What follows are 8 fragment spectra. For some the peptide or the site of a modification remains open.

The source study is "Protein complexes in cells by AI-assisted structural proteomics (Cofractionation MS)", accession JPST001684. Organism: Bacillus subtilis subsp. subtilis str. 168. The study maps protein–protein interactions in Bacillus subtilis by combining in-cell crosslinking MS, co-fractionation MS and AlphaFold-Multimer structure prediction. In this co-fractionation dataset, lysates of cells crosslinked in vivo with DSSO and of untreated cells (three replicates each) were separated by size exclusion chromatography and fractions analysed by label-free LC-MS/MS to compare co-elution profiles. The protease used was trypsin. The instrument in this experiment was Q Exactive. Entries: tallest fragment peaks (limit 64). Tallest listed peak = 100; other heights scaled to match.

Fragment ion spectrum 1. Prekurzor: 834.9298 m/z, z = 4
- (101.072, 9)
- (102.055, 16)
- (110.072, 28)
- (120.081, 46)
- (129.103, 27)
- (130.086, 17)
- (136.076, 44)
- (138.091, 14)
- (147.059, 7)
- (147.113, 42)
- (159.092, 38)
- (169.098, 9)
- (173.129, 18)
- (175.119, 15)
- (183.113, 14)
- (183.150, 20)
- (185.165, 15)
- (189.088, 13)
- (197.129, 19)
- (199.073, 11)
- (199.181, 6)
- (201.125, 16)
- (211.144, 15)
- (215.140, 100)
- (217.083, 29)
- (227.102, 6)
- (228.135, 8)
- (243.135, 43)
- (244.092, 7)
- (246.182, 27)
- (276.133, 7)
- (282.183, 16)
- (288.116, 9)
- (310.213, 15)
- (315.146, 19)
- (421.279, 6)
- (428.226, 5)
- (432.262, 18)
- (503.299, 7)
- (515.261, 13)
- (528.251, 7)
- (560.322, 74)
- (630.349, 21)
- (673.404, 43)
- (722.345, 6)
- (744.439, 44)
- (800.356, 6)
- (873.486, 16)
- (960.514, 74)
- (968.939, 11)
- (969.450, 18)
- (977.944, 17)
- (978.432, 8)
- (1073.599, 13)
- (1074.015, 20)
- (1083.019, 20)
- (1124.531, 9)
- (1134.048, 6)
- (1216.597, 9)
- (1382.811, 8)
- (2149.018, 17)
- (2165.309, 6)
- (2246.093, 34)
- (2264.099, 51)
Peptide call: EIIDQTSHYGANN[Deamidated]YHPLPIVISEALGAWVK
Reliability: 35%
Close rivals: EIIDQTSHYGAN[Deamidated]NYHPLPIVISEALGAWVK (confidence 35%); EIIDQ[Deamidated]TSHYGANNYHPLPIVISEALGAWVK (confidence 15%)
Protein match: Ornithine aminotransferase (rocD, P38021)
Peak identities, taking the likeliest candidate: 101.07 Q immonium | 102.06 a1 | 110.07 H immonium | 129.10 y1-H2O | 130.09 y1-NH3 | 136.08 Y immonium | 147.11 y1 | 159.09 W immonium | 173.13 int. IS-CO | 183.11 int. IS-H2O | 183.15 int. PL-CO | 189.09 int. TS | 199.07 int. SE-H2O | 201.13 int. IS | 211.14 int. PL | 215.14 a2 | 217.08 int. SE | 243.14 b2 | 244.09 int. DQ | 246.18 y2 | 310.21 int. PIV | 315.15 int. GAW | 421.28 int. PLPI | 432.26 y3 | 503.30 y4 | 560.32 y5 | 673.40 y6 | 722.35 b19^3 | 744.44 y7 | 873.49 y8 | 960.51 y9 | 968.94 b17-H2O^2 | 977.94 b17^2 | 1073.60 y10 | 1074.02 b19-H2O^2 | 1083.02 b19^2 | 1382.81 y13 | 2246.09 b20-H2O | 2264.10 b20

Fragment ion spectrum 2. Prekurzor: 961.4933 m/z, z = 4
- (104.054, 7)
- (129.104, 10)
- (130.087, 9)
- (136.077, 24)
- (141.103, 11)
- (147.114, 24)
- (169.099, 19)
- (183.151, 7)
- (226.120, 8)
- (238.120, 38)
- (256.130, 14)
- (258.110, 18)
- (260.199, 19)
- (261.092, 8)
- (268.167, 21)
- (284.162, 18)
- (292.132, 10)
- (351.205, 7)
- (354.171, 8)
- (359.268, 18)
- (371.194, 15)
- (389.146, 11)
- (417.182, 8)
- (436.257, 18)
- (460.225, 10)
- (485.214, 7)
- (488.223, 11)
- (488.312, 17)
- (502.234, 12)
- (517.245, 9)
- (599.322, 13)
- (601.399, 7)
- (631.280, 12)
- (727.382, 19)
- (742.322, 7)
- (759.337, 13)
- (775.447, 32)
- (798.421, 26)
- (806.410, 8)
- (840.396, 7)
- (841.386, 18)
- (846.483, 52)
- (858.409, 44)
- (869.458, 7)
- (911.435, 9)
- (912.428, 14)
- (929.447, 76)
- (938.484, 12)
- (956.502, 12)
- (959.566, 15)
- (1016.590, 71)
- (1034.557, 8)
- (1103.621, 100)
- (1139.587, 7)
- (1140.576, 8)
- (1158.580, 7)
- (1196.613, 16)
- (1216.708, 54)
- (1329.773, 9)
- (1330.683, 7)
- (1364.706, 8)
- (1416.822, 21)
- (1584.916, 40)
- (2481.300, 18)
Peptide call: QEIMEQVAPLGPAYQAGTMAGNPASILSGIAC[+71.0371]LEVLK as its M+1 isotope
Reliability: 85%
Protein match: Glutamate-1-semialdehyde 2,1-aminomutase 2 (gsaB, P71084)
Peak identities: 104.05 M immonium | 129.10 y1-H2O | 130.09 y1-NH3 | 136.08 Y immonium | 141.10 int. AP-CO | 147.11 y1 | 169.10 int. AP | 226.12 int. GPA | 238.12 int. PAS-H2O | 256.13 int. PAS | 258.11 b2 | 260.20 y2 | 261.09 int. ME | 268.17 int. VAP | 292.13 int. YQ | 354.17 b3-NH3 | 359.27 y3 | 371.19 b3 | 417.18 int. C[+71.0371]LE | 436.26 int. PLGPA | 460.23 int. PAYQ | 485.21 b4-NH3 | 488.22 int. MEQV | 488.31 y4 | 502.23 b4 | 599.32 int. PLGPAY | 601.40 y5 | 631.28 b5 | 759.34 b6 | 775.45 y6 | 840.40 b7-H2O | 841.39 b7-NH3 | 846.48 y7 | 858.41 b7 | 911.44 b8-H2O | 912.43 b8-NH3 | 929.45 b8 | 959.57 y8 | 1016.59 y9 | 1103.62 y10 | 1139.59 b10 | 1196.61 b11 | 1216.71 y11 | 1364.71 b13 | 1416.82 y13 | 1584.92 y15

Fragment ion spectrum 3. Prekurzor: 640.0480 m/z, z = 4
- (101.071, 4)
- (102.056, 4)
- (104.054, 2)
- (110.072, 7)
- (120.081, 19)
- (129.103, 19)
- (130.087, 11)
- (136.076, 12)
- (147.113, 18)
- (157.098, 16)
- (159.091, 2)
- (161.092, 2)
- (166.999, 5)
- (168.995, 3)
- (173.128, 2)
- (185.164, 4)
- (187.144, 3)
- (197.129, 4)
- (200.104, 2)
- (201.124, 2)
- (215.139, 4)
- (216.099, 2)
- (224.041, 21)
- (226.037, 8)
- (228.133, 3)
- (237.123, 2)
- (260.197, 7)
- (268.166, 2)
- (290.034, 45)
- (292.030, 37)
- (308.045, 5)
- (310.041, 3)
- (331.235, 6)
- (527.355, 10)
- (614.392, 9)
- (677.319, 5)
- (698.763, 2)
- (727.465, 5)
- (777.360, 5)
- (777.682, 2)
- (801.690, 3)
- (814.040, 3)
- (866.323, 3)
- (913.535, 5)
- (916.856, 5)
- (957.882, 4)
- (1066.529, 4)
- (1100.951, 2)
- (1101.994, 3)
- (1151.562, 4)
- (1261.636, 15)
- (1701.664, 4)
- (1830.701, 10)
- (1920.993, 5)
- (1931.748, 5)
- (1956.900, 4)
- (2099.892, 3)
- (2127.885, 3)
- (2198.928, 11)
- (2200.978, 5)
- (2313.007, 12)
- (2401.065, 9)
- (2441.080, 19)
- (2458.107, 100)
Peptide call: VGAQNMHFEESGAFTGEISPVALK with a calcium ion in place of two protons (+37.947 Da) (unlocalised)
Reliability: 90%
Protein match: Triosephosphate isomerase (tpiA, P27876)
Peak identities: 101.07 Q immonium | 102.06 E immonium | 104.05 M immonium | 110.07 H immonium | 120.08 F immonium | 129.10 a2 | 130.09 y1-NH3 | 147.11 y1 | 157.10 b2 | 173.13 int. IS-CO | 197.13 int. PV | 200.10 int. AQ | 201.12 int. IS | 216.10 int. SGA | 228.13 b3 | 260.20 y2 | 268.17 int. PVA | 331.24 y3 | 527.36 y5 | 614.39 y6 | 698.76 b13^2 | 727.47 y7 | 777.36 y21^3 | 913.54 y9 | 1701.66 b16 | 1830.70 b17 | 1956.90 y18 | 2099.89 a20 | 2127.89 b20 | 2313.01 y21-NH3 | 2401.07 y22 | 2441.08 y23-NH3 | 2458.11 y23

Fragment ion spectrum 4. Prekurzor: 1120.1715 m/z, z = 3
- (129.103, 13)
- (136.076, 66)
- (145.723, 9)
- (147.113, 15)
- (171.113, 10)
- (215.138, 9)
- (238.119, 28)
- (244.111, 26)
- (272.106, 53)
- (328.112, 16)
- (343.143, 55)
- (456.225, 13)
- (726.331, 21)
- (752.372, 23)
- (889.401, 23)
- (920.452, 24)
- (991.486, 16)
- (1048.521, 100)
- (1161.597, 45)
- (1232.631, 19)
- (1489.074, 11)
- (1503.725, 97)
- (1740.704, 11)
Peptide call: AVDPDDIYSQDC[+71.0371]DIYAPC[+71.0371]ALGATIN[+0.9840]DDTIK
Reliability: 80%
Peak identities: 129.10 y1-H2O | 136.08 Y immonium | 147.11 y1 | 171.11 b2 | 215.14 int. TI | 244.11 int. PC[+71.0371]-CO | 272.11 int. PC[+71.0371] | 328.11 int. DPD | 343.14 int. APC[+71.0371] | 456.23 int. PC[+71.0371]AL | 726.33 b7 | 752.37 y14^2 | 889.40 b8 | 920.45 y8 | 991.49 y9 | 1048.52 y10 | 1161.60 y11 | 1232.63 y12 | 1503.73 y14

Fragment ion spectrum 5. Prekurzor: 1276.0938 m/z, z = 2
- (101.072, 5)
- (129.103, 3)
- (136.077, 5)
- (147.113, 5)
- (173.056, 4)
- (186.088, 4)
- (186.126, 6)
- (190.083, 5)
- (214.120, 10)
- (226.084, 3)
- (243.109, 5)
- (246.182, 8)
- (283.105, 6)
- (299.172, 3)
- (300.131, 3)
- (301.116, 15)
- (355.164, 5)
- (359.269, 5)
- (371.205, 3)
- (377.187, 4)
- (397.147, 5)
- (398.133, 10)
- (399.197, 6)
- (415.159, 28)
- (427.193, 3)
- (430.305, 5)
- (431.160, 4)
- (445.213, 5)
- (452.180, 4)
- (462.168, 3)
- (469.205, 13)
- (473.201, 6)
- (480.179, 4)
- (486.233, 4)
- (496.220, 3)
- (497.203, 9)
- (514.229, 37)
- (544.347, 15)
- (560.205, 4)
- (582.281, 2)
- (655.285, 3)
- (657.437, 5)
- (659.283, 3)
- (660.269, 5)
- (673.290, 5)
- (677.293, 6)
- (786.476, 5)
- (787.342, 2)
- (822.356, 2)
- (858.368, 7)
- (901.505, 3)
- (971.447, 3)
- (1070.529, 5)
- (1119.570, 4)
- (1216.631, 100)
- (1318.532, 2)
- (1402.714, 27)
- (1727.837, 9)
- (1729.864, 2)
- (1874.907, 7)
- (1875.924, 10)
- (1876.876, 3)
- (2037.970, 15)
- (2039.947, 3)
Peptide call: DGQNVYFN[Ammonia-loss]DIWPSMDEINALVK
Reliability: 70%
Peak identities: 101.07 Q immonium | 129.10 y1-H2O | 136.08 Y immonium | 147.11 y1 | 173.06 b2 | 186.09 int. GQ | 186.13 int. NV-CO | 214.12 int. NV | 243.11 int. QN | 246.18 y2 | 283.11 b3-H2O | 299.17 int. INA | 300.13 int. GQN | 301.12 b3 | 359.27 y3 | 377.19 int. NVY | 397.15 b4-H2O | 398.13 b4-NH3 | 415.16 b4 | 430.31 y4 | 431.16 int. PSMD | 486.23 a5 | 496.22 b5-H2O | 497.20 b5-NH3 | 514.23 b5 | 544.35 y5 | 560.21 int. PSMDE | 657.44 y6 | 659.28 b6-H2O | 660.27 b6-NH3 | 673.29 int. PSMDEI | 677.29 b6 | 786.48 y7 | 901.51 y8 | 1119.57 y10 | 1216.63 y11 | 1318.53 b11-NH3 | 1402.71 y12 | 1727.84 y15 | 1874.91 y16 | 1875.92 y16 iso1 | 2037.97 y17

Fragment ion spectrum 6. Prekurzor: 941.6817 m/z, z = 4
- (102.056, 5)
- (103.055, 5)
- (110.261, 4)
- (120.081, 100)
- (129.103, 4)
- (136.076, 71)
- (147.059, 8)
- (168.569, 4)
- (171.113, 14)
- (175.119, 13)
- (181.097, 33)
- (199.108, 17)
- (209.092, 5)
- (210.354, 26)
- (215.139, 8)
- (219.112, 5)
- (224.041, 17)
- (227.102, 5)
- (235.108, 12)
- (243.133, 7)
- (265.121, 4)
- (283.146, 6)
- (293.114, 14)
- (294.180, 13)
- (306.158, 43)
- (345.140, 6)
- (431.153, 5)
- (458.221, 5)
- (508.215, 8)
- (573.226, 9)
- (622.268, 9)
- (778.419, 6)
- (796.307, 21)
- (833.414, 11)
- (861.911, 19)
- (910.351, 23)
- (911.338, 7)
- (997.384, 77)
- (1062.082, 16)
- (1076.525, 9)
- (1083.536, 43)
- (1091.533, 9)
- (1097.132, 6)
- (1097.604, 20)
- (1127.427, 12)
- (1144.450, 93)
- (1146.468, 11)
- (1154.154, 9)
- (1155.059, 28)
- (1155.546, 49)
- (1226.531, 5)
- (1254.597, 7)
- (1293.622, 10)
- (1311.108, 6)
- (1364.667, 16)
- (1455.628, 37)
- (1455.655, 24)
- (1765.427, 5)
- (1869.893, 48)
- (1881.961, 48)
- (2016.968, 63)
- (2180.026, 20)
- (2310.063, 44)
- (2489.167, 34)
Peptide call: LETGGKRPEDPELQN[+0.9840]GFFYEPTIFSNC[+71.0371]NSDMR
Reliability: 80%
Close rivals: LETGGKRPEDPELQ[+0.9840]NGFFYEPTIFSNC[+71.0371]NSDMR (confidence 5%)
Protein match: Betaine aldehyde dehydrogenase (gbsA, P71016)
Peak identities, taking the likeliest candidate: 102.06 E immonium | 120.08 F immonium | 136.08 Y immonium | 171.11 int. PT-CO | 175.12 y1 | 181.10 int. PT-H2O | 199.11 int. PT | 209.09 int. PE-H2O | 215.14 a2 | 227.10 int. PE | 235.11 int. FS | 243.13 b2 | 293.11 int. YE | 306.16 y2 | 345.14 int. ETGG | 458.22 b5 | 508.22 y4 | 622.27 y5 | 796.31 y6 | 833.41 b15^2 | 861.91 b16^2 | 910.35 y7 | 997.38 y8 | 1083.54 b10 | 1127.43 y9-NH3 | 1144.45 y9 | 1455.63 y12 | 1869.89 b17 | 2016.97 b18 | 2180.03 b19 | 2489.17 b22-H2O

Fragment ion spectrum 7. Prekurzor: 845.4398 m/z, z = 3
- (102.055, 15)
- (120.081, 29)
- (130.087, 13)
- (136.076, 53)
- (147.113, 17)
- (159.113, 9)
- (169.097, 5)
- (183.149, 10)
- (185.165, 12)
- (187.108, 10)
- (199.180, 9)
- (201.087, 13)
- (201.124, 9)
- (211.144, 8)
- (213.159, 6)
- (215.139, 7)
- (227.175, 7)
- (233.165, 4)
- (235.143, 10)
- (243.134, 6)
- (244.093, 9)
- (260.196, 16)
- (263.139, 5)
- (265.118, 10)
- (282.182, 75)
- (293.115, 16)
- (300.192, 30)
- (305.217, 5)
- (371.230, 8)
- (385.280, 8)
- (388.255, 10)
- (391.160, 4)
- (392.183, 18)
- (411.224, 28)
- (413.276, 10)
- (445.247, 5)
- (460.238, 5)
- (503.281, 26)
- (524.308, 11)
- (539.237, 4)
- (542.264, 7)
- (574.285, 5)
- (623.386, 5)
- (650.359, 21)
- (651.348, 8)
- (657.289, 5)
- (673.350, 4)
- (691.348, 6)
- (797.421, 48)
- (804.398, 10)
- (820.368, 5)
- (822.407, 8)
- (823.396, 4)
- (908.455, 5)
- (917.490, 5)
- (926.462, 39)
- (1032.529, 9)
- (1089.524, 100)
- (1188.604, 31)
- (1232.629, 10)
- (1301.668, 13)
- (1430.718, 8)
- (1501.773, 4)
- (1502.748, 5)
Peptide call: VSIIYDMPLAEIVYEFFDQLK as its M+1 isotope
Reliability: 99%
Modified residues: none | Calculated mass: 2532.2862 Da | Bonds covered: 16 of 20 | Protein match: Elongation factor 4 (lepA, P37949)
Peak identities: 102.06 E immonium | 120.08 F immonium | 130.09 y1-NH3 | 136.08 Y immonium | 147.11 y1 | 159.11 a2 | 169.10 b2-H2O | 183.15 int. PL-CO | 185.17 int. IV-CO | 187.11 b2 | 199.18 int. II-CO | 201.09 int. AE | 201.12 int. SI | 211.14 int. PL | 213.16 int. IV | 215.14 int. EI-CO | 227.18 int. II | 235.14 int. VY-CO | 243.13 int. EI | 244.09 int. DQ | 260.20 y2 | 263.14 int. VY | 265.12 int. YE-CO | 282.18 b3-H2O | 293.12 int. YE | 300.19 b3 | 371.23 y3-NH3 | 385.28 a4 | 388.26 y3 | 391.16 int. FDQ | 392.18 int. IYD | 411.22 int. PLAE | 413.28 b4 | 503.28 y4 | 524.31 int. PLAEI | 650.36 y5 | 651.35 y10^2 | 673.35 b6-H2O | 797.42 y6 | 804.40 b7-H2O | 822.41 b7 | 908.46 y7-H2O | 926.46 y7 | 1089.52 y8 | 1188.60 y9 | 1232.63 b11 | 1301.67 y10 | 1430.72 y11 | 1501.77 y12

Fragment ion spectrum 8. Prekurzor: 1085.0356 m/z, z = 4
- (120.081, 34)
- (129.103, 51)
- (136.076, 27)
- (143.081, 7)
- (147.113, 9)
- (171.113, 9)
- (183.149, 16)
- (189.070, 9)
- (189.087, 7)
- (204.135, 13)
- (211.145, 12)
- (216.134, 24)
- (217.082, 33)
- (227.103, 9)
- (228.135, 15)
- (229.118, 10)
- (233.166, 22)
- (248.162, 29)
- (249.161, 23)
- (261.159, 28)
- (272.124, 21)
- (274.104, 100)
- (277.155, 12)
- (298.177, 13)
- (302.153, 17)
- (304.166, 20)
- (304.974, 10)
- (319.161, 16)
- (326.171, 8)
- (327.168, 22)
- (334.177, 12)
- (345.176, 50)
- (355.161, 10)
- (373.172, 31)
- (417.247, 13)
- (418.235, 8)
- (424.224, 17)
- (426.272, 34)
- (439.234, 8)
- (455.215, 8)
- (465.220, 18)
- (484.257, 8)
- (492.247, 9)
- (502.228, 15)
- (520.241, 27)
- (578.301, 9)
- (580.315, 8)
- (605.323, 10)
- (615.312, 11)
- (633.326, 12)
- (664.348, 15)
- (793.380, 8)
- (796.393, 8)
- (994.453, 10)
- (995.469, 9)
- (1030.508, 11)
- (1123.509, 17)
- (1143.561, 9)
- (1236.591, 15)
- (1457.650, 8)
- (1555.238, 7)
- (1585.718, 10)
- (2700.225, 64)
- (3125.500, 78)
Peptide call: TDGVFIYIGMLPLSKPFENLGITNEEGYIETNDRMETK as its M+2 isotope
Reliability: 90%
Modified residues: none | Calculated mass: 4334.1127 Da | Bonds covered: 15 of 37 | Protein match: Thioredoxin reductase (trxB, P80880)
Peak identities: 120.08 F immonium | 129.10 y1-H2O | 136.08 Y immonium | 147.11 y1 | 171.11 int. IG | 183.15 int. LP-CO | 189.07 int. GM | 189.09 a2 | 211.15 int. LP | 216.13 int. SK | 217.08 b2 | 228.14 int. NL | 233.17 int. FI-CO | 248.16 y2 | 249.16 int. IY-CO | 261.16 int. FI | 272.12 int. DGV | 274.10 b3 | 277.16 int. IY | 298.18 int. PLS | 302.15 int. IGM | 304.17 int. GVF | 334.18 int. YIG | 345.18 a4 | 355.16 b4-H2O | 373.17 b4 | 417.25 int. GVFI | 424.22 int. FIY | 426.27 int. PLSK | 465.22 int. YIGM | 492.25 a5 | 502.23 b5-H2O | 520.24 b5 | 615.31 b6-H2O | 633.33 b6 | 664.35 y5 | 796.39 b7 | 994.45 y8 | 1123.51 y9 | 1236.59 y10 | 1585.72 y13 | 2700.23 y23 | 3125.50 y27